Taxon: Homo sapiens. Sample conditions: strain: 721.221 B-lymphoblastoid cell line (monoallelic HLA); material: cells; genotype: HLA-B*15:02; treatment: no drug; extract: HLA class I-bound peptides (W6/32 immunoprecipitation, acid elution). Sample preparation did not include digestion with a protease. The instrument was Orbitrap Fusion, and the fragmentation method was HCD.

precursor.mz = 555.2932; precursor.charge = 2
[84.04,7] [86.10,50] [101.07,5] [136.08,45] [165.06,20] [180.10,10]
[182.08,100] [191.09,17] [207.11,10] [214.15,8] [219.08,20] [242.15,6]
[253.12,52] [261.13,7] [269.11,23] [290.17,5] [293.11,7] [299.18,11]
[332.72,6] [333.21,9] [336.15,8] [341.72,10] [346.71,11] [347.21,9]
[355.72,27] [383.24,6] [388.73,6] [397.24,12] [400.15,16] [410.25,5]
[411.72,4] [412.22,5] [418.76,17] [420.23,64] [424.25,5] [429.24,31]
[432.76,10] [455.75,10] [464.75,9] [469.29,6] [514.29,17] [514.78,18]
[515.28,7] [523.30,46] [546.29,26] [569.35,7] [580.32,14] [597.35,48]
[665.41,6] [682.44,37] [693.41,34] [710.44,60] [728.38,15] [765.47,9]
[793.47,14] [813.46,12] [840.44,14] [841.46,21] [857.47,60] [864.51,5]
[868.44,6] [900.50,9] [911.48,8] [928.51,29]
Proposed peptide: QLRAQIM(+15.99)AY
Reliability: firm
Chemical formula: C48H80N14O14S | Monoisotopic mass: 1108.5699 Da | Mass error: +1.7 ppm | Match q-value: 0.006 | Source protein: SWI/SNF-related matrix-associated actin-dependent regulator of chromatin subfamily A member 4 (SMARCA4, P51532) | Position in protein: 179-187 | Protein's organism: Homo sapiens | Precursor neutral mass: 1108.572 Da
Fragment assignments:
84.04 imm Q-NH3
86.10 imm L/I
101.07 a1
136.08 imm Y
182.08 y1
191.09 internal M(+15.99)A-CO
214.15 a2
219.08 internal M(+15.99)A
242.15 b2
253.12 y2
261.13 internal IM(+15.99)
290.17 b5-H2O++
299.18 b5++
336.15 y3-CH4SO
346.71 b6-H2O++
347.21 b6-NH3++
355.72 b6++
400.15 y3
420.23 b7-H2O++
429.24 b7++
455.75 b8-H2O++
464.75 b8++
469.29 b4
523.30 p-CH4SO++
546.29 p-H2O++
569.35 a5
580.32 b5-NH3
597.35 b5
682.44 a6
693.41 b6-NH3
710.44 b6
793.47 b7-CH4SO
840.44 b7-NH3
857.47 b7
864.51 b8-CH4SO
868.44 y7
911.48 b8-NH3
928.51 b8